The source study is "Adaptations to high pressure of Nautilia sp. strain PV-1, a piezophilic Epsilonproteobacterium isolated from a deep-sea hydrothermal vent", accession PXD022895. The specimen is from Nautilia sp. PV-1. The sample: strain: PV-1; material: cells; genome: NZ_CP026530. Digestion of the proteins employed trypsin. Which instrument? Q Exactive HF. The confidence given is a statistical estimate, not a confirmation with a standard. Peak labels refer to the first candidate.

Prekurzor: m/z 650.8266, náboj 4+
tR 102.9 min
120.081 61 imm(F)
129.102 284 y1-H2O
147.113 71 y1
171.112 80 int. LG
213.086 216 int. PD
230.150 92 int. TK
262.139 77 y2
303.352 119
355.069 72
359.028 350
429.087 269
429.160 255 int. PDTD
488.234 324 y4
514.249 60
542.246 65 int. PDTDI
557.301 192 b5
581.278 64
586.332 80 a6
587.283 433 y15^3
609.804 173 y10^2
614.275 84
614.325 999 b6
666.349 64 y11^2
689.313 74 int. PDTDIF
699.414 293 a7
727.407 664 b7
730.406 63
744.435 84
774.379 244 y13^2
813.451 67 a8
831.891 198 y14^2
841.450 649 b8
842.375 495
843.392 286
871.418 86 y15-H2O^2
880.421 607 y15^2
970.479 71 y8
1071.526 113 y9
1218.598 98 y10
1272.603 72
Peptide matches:
1) ARESLGLNPDTDIFTKPEQPEDK (99%)
Modifications: none
Mass error: +0.3 ppm
Matched intensity: 77%
Backbone bonds with an ion: 13 of 22
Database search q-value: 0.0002
Order taken from the database: A1-L5, T11-D12, K16-Q19, P20-E21